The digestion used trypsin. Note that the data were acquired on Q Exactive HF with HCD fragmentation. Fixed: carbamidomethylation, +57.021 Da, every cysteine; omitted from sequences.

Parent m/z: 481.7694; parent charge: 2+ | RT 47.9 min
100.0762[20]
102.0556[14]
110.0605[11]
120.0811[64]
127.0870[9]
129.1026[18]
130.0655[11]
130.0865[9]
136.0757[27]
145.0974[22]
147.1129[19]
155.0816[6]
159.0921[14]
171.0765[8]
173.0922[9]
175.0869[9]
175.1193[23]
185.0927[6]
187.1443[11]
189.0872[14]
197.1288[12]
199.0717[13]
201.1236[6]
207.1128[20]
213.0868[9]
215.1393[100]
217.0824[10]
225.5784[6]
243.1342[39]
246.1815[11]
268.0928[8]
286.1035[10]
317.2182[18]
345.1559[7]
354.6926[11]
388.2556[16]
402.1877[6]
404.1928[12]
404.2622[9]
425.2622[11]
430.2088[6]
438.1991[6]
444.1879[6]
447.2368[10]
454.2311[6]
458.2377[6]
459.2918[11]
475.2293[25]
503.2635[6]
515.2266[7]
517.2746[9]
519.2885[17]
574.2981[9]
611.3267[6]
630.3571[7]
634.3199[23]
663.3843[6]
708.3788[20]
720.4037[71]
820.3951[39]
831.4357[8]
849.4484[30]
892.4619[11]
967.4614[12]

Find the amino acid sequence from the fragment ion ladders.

Precursor m/z 481.7694, charge 2+, neutral mass 961.524 Da.

y ladder as read from the C-terminus, with water plus a proton (19.018) as the base:
y1 147.1129: +128.0951 = K
y2 246.1815: +99.0686 = V
y3 317.2182: +71.0367 = A
y4 388.2556: +71.0374 = A
y5 459.2918: +71.0362 = A
y7 663.3843: +204.0925 = possibly F + G (order not shown)
y8 720.4037: +57.0194 = G
y9 849.4484: +129.0447 = E
Final y -> MH+: 113.08 = L/I

These singly charged ions give only part of the sequence: LEG<204.0925>AAAVK. Leu and Ile weigh the same, so both are written L.

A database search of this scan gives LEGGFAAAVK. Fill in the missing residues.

204.0925: GF, 204.090 by calculation
Peptide mass: 961.523 Da (calculated).

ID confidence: confident, 99%
Ions assigned:
  147.11 y1
  246.18 y2
  317.22 y3
  388.26 y4
  459.29 y5
  663.38 y7
  720.40 y8
  849.45 y9
  243.13 b2
  129.10 y1-H2O
  130.09 y1-NH3
  831.44 y9-H2O
  215.14 a2
  102.06 immonium E
  120.08 immonium F
Looks chimeric with: LPDAGPPSPADHLR/3 at m/z 481.58, with y1 175.12, y3 425.26, b5 454.23, y5 611.33, y6 708.38, y8 892.46